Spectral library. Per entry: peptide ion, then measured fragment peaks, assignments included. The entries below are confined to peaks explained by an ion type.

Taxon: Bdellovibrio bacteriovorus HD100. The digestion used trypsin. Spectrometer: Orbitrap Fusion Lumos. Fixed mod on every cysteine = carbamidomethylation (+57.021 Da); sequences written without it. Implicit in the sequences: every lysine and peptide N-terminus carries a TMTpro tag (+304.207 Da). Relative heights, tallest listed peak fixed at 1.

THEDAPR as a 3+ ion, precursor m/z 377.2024
110.071:1.00 immonium H
175.119:0.30 y1
255.146:0.41 y2-17
272.170:0.23 y2
305.215:0.22 intact tag
343.209:0.91 y3
362.673:0.30 y6^2+
394.200:0.31 b4^2+
406.264:0.92 b1
429.719:0.07 b5^2+
441.208:0.05 y4-17
453.173:0.06 int HEDA
458.236:0.54 y4
515.329:0.07 a2
525.311:0.07 b2-18
543.323:0.10 b2
569.267:0.10 y5-18
587.279:0.65 y5
724.339:0.20 y6
ID confidence: 99%

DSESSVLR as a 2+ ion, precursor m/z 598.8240
175.118:0.41 y1
271.175:0.16 y2-17
288.202:0.05 y2
420.242:0.14 b1
561.335:0.24 y5
589.820:0.10 precursor-18^2+
636.315:0.09 b3
705.337:0.07 b4-18
723.344:0.09 b4
759.399:0.05 y7-18
777.408:1.00 y7
792.367:0.22 b5-18
810.378:0.34 b5
881.452:0.07 a6
891.438:0.07 b6-18
892.435:0.07 b6-18 isotope
909.445:0.22 b6
ID confidence: 99%